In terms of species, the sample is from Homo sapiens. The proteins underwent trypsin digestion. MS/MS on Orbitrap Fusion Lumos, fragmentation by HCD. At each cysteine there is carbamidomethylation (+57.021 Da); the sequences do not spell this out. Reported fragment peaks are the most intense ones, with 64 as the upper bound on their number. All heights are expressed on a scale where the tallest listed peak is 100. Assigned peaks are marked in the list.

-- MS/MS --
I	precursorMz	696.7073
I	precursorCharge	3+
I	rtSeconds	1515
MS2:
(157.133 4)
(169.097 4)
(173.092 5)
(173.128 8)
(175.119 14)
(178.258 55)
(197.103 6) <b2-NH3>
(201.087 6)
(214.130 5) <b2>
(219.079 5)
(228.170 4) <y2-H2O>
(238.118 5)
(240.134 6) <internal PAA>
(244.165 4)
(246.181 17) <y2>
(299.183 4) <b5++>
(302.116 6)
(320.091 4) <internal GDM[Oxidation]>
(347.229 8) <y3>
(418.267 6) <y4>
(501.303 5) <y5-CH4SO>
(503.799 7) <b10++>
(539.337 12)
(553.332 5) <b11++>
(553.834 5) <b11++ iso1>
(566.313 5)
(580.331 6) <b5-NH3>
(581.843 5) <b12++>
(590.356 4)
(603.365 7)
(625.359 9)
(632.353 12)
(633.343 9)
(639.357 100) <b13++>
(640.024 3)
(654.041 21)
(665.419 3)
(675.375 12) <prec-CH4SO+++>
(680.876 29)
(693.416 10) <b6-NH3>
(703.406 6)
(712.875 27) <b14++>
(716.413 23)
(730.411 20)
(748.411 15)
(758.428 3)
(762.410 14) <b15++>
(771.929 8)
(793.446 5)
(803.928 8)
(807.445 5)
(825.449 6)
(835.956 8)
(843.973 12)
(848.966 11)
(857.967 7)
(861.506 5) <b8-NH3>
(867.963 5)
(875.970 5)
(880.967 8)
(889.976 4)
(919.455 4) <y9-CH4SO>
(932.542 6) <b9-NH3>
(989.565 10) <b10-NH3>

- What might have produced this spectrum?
    GRLNRLPAAGVGDM[Oxidation]VM[Oxidation]ATVK	99%

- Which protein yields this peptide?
  Large ribosomal subunit protein uL14 (RPL23, P62829), residues 47 to 66.

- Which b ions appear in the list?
  b2, b5, b10, b11, b12, b13, b14 and b15.

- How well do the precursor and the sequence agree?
  Theoretical m/z 696.7066; mass error +1.0 ppm.

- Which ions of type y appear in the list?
  y2, y3 and y4.